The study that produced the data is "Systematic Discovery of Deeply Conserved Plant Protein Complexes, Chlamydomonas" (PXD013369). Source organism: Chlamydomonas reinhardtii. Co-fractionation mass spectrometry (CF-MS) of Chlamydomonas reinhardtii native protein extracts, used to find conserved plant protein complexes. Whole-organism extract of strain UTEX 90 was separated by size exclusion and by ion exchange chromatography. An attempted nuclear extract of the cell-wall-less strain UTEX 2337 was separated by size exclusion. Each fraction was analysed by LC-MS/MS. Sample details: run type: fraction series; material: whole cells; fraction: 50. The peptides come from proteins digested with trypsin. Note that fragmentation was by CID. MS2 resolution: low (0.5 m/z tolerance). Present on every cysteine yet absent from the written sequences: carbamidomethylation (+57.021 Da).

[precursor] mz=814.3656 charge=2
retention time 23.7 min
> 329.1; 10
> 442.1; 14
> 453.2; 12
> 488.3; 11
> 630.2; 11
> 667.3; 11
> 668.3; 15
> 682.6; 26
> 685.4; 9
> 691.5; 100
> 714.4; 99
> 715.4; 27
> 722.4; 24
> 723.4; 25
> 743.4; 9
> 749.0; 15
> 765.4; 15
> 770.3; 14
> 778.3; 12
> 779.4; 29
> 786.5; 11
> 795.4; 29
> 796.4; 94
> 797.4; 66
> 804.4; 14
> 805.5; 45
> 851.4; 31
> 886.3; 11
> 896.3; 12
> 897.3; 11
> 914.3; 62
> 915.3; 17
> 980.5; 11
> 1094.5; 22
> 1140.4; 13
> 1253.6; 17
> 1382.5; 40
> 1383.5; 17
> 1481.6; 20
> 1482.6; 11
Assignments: 488.3 [y4+]; 630.2 [b6-H2O+]; 691.5 [y12++]; 714.4 [y6+]; 715.4 [y6+ 13C]; 749.0 [y13++]; 805.5 [prec-H2O++]; 851.4 [y7+]; 886.3 [a8+]; 896.3 [b8-H2O+]; 914.3 [b8+]; 915.3 [b8+ 13C]; 980.5 [y8+]; 1094.5 [y9+]; 1140.4 [b10+]; 1253.6 [b11+]; 1382.5 [b12+]; 1383.5 [b12+ 13C]; 1481.6 [b13+]; 1482.6 [b13+ 13C]
Proposed peptide: MDGTENEHPEIEVK
Confidence in the match: confident
Modifications: none | Calculated monoisotopic mass: 1626.7196 Da | Precursor mass error: -1.8 ppm | Explained intensity: 57% | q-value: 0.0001 | Source protein: Protein disulfide-isomerase (PDI, O48949) | Organism: Chlamydomonas reinhardtii